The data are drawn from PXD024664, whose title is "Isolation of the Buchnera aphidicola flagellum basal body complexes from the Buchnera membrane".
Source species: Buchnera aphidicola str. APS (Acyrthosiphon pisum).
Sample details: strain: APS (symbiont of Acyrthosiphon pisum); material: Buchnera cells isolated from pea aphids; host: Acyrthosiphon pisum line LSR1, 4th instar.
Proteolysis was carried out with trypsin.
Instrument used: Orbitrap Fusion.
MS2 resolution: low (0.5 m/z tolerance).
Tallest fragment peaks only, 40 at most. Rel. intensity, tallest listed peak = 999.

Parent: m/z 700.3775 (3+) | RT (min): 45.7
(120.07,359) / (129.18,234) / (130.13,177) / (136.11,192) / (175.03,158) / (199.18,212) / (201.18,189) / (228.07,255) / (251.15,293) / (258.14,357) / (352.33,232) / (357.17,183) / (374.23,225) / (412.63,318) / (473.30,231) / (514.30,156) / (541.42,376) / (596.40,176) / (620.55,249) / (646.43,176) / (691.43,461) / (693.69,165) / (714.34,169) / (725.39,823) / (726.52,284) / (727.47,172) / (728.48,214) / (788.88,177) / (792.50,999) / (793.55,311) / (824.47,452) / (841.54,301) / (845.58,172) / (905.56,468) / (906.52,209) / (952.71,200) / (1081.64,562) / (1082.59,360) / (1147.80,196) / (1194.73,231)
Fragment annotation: 120.07 [imm(F)]; 129.18 [y1-H2O]; 251.15 [b2]; 352.33 [b3]; 357.17 [y3-NH3]; 374.23 [y3]; 412.63 [b7++]; 473.30 [y4]; 541.42 [b9++]; 596.40 [b5]; 620.55 [y5]; 691.43 [y6]; 725.39 [b6]; 726.52 [b6 13C]; 792.50 [y7]; 793.55 [y7 13C]; 824.47 [b7]; 905.56 [y8]; 906.52 [y8 13C]; 1081.64 [b9]; 1082.59 [b9 13C]; 1147.80 [y10]; 1194.73 [b10]
Top candidate: HLTPFEVQELITAM(+15.99)VNIK - secure
Molecular formula: C95H155N23O28S; Calculated monoisotopic mass: 2098.1133 Da; Explained intensity: 71%; Bond coverage: 13 of 17; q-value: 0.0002; Protein: Flagellar motor switch protein FliG (fliG, P57176); Residues: 27-44; Order not fixed by the main ion series: H1-L2, P4-F5, N16-K18